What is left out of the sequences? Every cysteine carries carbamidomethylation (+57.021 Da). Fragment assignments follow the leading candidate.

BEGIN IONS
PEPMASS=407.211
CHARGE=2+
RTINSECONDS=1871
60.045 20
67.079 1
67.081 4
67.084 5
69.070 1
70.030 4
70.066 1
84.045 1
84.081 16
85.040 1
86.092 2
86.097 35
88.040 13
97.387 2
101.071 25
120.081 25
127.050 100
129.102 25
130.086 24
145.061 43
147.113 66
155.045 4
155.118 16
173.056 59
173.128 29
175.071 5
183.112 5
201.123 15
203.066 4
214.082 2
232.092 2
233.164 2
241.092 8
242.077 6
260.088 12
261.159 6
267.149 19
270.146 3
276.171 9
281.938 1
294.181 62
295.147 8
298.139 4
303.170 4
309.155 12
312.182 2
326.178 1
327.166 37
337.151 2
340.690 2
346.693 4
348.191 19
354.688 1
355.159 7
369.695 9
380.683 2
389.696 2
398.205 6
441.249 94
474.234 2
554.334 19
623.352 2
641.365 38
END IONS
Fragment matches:
147.113  y1 +K
294.181  y2 +F
441.249  y3 +F
554.334  y4 +I
641.365  y5 +S
173.056  b2 +GD
260.088  b3 +S
129.102  y1-H2O
130.086  y1-NH3
276.171  y2-H2O
623.352  y5-H2O
312.182  y5-H2O++
369.695  y6-H2O++
155.045  b2-H2O
242.077  b3-H2O
355.159  b4-H2O
145.061  a2
232.092  a3
398.205  parent-H2O++
173.128  int. SI-CO
175.071  int. DS-CO
183.112  int. SI-H2O
201.123  int. SI
203.066  int. DS
233.164  int. IF-CO
261.159  int. IF
348.191  int. SIF
60.045  immonium S
84.081  immonium K-NH3
86.097  immonium L/I
88.040  immonium D
120.081  immonium F
Peptide call: GDSIFFK
Conf.: confident
Chemical formula: C39H56N8O11
Calculated monoisotopic mass: 812.4069 Da
Share of listed intensity explained: 71%
Bonds covered: 5 of 6
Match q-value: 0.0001
Measured neutral mass: 812.407 Da

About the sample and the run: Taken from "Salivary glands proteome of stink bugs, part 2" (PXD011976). Source species: Nezara viridula. Experimental condition: material: salivary glands; sex and stage: mature female; extract: soluble protein extract, trypsin digest. Proteins were digested with trypsin. MS instrument: Q Exactive Plus.